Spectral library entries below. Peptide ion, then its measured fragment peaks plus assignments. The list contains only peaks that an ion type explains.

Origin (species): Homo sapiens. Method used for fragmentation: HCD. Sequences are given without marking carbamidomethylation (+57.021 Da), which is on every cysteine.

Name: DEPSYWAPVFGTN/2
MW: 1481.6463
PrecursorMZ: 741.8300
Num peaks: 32
120.081 48 F immonium
133.061 100 y(1)
136.076 54 Y immonium
157.097 10 internal-PS-CO
159.077 22 internal-GT
159.092 16 W immonium
167.082 45 internal-PS-H2O
169.097 9 internal-AP
169.134 45 internal-PV-CO
185.092 18 internal-PS
197.128 55 internal-PV
205.097 31 internal-FG
216.098 67 y(2)-H2O
217.083 48 a(2)
234.109 40 y(2)
245.076 21 b(2)
268.165 20 internal-APV
273.120 59 y(3)-H2O
306.144 33 internal-FGT
330.145 33 internal-PSY-H2O
344.198 35 internal-PVF
348.156 23 internal-PSY
350.148 9 internal-YW
401.217 10 internal-PVFG
420.186 76 y(4)-H2O
438.199 43 y(4)
502.265 21 internal-PVFGT
605.275 29 internal-PSYWA
616.313 31 y(6)-H2O
617.296 15 y(6)-NH3
634.321 74 y(6)
705.355 27 y(7)
ID confidence: 0.99